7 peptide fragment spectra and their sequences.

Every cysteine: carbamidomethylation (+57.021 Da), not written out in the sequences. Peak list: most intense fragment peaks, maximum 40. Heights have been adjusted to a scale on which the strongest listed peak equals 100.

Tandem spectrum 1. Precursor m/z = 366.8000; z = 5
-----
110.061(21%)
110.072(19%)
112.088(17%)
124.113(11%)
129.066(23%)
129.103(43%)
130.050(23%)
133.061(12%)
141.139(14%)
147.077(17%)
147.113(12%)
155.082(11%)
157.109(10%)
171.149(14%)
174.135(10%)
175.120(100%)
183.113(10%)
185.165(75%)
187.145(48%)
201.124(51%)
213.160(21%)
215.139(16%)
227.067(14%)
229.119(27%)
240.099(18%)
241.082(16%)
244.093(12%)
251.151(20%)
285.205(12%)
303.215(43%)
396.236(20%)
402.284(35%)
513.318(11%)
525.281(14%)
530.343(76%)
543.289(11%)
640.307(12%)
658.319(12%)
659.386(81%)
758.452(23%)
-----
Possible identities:
* RKEEDQ[+0.9840]ATLVEQVKR, probability 0.98
Error: -0.4 ppm | Intensity explained: 69% | Protein's organism: Homo sapiens
Fragment matches:
  175.12 y1+
  303.22 y2+
  402.28 y3+
  530.34 y4+
  659.39 y5+
  758.45 y6+
  285.21 b2+
  543.29 b4+
  658.32 b5+
  157.11 y1-H2O+
  513.32 y4-NH3+
  396.24 b3-H2O+
  525.28 b4-H2O+
  640.31 b5-H2O+
  185.17 LV-CO internal
  187.15 TL-CO internal
  201.12 VE-CO internal
  213.16 LV internal
  215.14 TL internal
  229.12 VE internal
  112.09 Imm-R-NH3

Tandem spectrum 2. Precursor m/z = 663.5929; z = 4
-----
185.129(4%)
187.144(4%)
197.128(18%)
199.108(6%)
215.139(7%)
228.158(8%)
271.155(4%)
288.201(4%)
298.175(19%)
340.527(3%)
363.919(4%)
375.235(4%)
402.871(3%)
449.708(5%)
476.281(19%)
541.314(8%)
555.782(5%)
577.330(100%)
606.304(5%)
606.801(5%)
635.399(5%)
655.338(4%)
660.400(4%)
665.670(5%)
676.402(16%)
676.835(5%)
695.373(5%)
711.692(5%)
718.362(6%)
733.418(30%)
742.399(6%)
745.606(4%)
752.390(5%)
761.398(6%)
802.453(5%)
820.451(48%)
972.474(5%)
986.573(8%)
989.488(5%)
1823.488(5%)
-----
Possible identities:
* LTTPTYGDLNHLVSATM[+15.9949]SGVTTSLR, probability 0.90
Error: +5.8 ppm | Intensity explained: 66% | Protein's organism: Homo sapiens
Fragment matches:
  288.20 y2+
  375.24 y3+
  476.28 y4+
  577.33 y5+
  676.40 y6+
  733.42 y7+
  820.45 y8+
  215.14 b2+
  197.13 b2-H2O+
  298.18 b3-H2O+
  187.14 a2+
  199.11 TP internal

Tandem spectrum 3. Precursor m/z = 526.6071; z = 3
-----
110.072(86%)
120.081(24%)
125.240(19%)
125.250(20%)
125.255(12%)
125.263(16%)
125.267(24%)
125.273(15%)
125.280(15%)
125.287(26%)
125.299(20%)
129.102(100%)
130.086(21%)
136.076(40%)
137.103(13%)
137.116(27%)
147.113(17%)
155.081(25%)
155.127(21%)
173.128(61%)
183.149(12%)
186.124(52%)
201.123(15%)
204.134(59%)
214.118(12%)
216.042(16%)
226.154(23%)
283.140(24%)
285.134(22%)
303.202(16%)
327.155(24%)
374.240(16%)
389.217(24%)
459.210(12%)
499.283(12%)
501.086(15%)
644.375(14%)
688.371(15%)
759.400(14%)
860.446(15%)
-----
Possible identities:
* [+43.0058]-KVYFHTDAAQAVGK, probability 0.99
Error: -0.2 ppm | Intensity explained: 48% | Protein's organism: Homo sapiens
Fragment matches:
  147.11 y1+
  204.13 y2+
  303.20 y3+
  374.24 y4+
  644.38 y7+
  759.40 y8+
  860.45 y9+
  129.10 y1-H2O+
  130.09 y1-NH3+
  186.12 y2-H2O+
  459.21 b7-NH3++
  110.07 Imm-H
  120.08 Imm-F
  136.08 Imm-Y

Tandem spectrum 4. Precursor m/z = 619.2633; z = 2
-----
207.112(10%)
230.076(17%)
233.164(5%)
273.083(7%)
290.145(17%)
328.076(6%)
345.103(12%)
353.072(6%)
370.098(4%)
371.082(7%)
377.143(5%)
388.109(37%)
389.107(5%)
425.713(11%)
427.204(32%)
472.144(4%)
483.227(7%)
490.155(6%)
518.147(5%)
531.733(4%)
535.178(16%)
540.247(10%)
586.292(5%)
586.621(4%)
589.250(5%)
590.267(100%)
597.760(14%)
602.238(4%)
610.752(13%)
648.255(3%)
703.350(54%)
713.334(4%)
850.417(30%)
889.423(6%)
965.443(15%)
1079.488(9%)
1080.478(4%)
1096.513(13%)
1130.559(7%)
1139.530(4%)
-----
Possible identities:
* [+43.0058]-DNDFIYHDR, probability 0.99
Error: -3.2 ppm | Intensity explained: 76% | Protein's organism: Homo sapiens
Fragment matches:
  290.15 y2+
  427.20 y3+
  590.27 y4+
  703.35 y5+
  850.42 y6+
  425.71 y6++
  965.44 y7+
  483.23 y7++
  1079.49 y8+
  540.25 y8++
  273.08 b2+
  388.11 b3+
  535.18 b4+
  648.26 b5+
  531.73 y8-NH3++
  370.10 b3-H2O+
  371.08 b3-NH3+
  518.15 b4-NH3+
  610.75 prec-NH3++
  230.08 ND internal
  377.14 NDF internal

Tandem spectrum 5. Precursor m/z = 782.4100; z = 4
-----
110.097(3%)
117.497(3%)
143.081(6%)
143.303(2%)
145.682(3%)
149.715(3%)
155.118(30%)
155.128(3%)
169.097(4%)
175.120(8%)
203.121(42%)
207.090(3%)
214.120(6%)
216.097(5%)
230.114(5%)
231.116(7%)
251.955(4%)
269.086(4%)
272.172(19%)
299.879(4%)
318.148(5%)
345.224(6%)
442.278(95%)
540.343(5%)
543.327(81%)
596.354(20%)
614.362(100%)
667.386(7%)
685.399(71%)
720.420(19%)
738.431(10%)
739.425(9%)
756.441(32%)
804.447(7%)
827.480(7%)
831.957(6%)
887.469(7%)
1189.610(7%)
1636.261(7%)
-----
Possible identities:
* [+43.0058]-VMSTQRVANTSTQTMGPRPAAAAAAATPAVR, probability 0.90
Error: +9.2 ppm | Intensity explained: 70% | Protein's organism: Homo sapiens
Fragment matches:
  175.12 y1+
  345.22 y3+
  442.28 y4+
  543.33 y5+
  614.36 y6+
  685.40 y7+
  756.44 y8+
  827.48 y9+
  143.08 b1+
  596.35 y6-H2O+
  667.39 y7-H2O+
  738.43 y8-H2O+
  169.10 PA internal
  214.12 AAA internal
  216.10 NT internal
  230.11 TQ internal

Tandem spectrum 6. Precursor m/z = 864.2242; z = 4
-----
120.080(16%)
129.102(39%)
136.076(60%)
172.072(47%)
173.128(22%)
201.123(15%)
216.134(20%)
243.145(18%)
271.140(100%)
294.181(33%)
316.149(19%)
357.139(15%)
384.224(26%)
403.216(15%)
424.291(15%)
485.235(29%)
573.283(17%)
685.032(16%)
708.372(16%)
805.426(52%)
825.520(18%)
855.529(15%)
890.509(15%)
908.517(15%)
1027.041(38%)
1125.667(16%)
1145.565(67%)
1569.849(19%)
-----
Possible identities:
* NGVILSKLVNSLYPDGSKPVKVPENPPSMVFK, probability 0.90
Error: -1.9 ppm | Intensity explained: 90% | Protein's organism: Homo sapiens
Fragment matches:
  294.18 y2+
  708.37 y6+
  805.43 y7+
  403.22 y7++
  1145.57 y10+
  573.28 y10++
  1027.04 y19++
  685.03 y19+++
  172.07 b2+
  271.14 b3+
  384.22 b4+
  825.52 b8+
  1125.67 b11+
  129.10 y1-H2O+
  243.15 a3+
  173.13 LS-CO internal
  201.12 LS internal
  216.13 SK internal
  357.14 PDGS internal
  424.29 PVKV internal
  485.24 PDGSK internal
  120.08 Imm-F
  136.08 Imm-Y

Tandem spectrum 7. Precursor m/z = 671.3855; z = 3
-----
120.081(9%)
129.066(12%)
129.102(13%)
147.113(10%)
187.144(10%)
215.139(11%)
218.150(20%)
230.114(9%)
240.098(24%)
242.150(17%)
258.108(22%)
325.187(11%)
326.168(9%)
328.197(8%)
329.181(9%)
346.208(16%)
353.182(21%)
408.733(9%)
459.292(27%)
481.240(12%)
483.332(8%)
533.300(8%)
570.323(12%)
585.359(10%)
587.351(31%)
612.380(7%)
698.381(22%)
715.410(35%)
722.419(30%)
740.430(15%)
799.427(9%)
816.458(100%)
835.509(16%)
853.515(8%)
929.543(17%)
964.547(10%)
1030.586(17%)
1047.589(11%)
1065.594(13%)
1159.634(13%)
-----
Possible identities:
* EQIQKIIETLTQQLQAK, probability 0.99
Error: +1.6 ppm | Intensity explained: 90% | Protein's organism: Homo sapiens
Fragment matches:
  147.11 y1+
  218.15 y2+
  346.21 y3+
  459.29 y4+
  587.35 y5+
  715.41 y6+
  816.46 y7+
  408.73 y7++
  929.54 y8+
  1030.59 y9+
  1159.63 y10+
  258.11 b2+
  740.43 b6+
  853.52 b7+
  129.10 y1-H2O+
  328.20 y3-H2O+
  329.18 y3-NH3+
  570.32 y5-NH3+
  698.38 y6-NH3+
  799.43 y7-NH3+
  240.10 b2-H2O+
  353.18 b3-H2O+
  481.24 b4-H2O+
  722.42 b6-H2O+
  835.51 b7-H2O+
  964.55 b8-H2O+
  1065.59 b9-H2O+
  533.30 b9-H2O++
  230.11 a2+
  187.14 TL-CO internal
  215.14 TL internal
  242.15 QI internal
  483.33 IQKI internal

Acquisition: Organism of origin: Homo sapiens. Digest: trypsin. Peptide fragmentation: HCD.